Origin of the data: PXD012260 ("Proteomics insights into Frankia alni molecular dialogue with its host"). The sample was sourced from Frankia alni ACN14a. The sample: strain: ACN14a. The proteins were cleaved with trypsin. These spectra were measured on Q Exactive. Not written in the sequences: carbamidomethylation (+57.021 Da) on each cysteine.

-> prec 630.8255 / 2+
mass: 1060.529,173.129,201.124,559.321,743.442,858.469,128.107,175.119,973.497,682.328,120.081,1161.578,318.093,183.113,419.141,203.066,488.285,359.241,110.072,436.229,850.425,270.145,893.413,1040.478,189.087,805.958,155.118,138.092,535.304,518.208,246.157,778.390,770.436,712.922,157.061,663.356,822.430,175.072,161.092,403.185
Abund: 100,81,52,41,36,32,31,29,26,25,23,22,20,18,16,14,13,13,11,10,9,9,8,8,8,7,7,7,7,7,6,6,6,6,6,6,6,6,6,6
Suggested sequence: VTSDDIAAELAR
Confidence: very strong
Elemental formula: C52H89N15O21
Precursor error: +0.6 ppm
Backbone bonds with an ion: 10 of 11
Protein: Chorismate synthase (aroC, Q0RF70)
Position in protein: 28-39
Precursor neutral mass: 1259.636 Da
Residues whose order the peaks leave open: I6-A7
Annotated peaks: 161.092 int TS-CO | 173.129 a2 | 175.072 int SD-CO | 175.119 y1 | 183.113 b2-H2O | 189.087 int TS | 201.124 b2 | 203.066 int SD | 246.157 y2 | 270.145 b3-H2O | 318.093 int SDD | 359.241 y3 | 403.185 b4 | 419.141 int TSDD | 488.285 y4 | 518.208 b5 | 559.321 y5 | 743.442 y7 | 858.469 y8 | 973.497 y9 | 1060.529 y10 | 1161.578 y11